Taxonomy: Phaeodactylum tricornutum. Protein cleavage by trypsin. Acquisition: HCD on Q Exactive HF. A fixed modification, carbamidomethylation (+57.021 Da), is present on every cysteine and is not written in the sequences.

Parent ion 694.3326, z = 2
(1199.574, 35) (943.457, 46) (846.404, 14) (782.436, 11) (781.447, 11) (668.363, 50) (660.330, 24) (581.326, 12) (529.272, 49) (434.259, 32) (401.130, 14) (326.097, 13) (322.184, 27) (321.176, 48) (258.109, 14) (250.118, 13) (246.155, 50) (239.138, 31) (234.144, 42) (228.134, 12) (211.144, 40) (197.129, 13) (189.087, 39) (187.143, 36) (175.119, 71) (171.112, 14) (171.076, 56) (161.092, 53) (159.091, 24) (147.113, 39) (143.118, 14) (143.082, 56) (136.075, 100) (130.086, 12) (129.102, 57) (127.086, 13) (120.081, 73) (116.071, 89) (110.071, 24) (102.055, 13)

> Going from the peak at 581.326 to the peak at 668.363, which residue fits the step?
The gap comes to 87.037. The residue that fits is serine (S), residue mass 87.032.

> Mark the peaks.
ion	m/z
y1 +K	147.113
y2 +S	234.144
y3 +S	321.176
y4 +L	434.259
y5 +F	581.326
y6 +S	668.363
y7 +L	781.447
y11	1199.574
b2 +ST	189.087
y1-H2O	129.102
y1-NH3	130.086
b2-H2O	171.076
b3-H2O	258.109
a2	161.092
imm(F)	120.081

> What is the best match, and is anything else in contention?
STSDDTLSFLSSK
Confidence in the match: high
Alternative assignments: nothing close

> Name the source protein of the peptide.
UTP--glucose-1-phosphate uridylyltransferase (PTTT1_LOCUS33050, A0A8J9X472), residues 118 to 130.

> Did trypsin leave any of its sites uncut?
Missed cleavages: none.

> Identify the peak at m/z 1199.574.
m/z 1199.574 is due to y11, that is, the last 11 residues (SDDTLSFLSSK), charge 1+.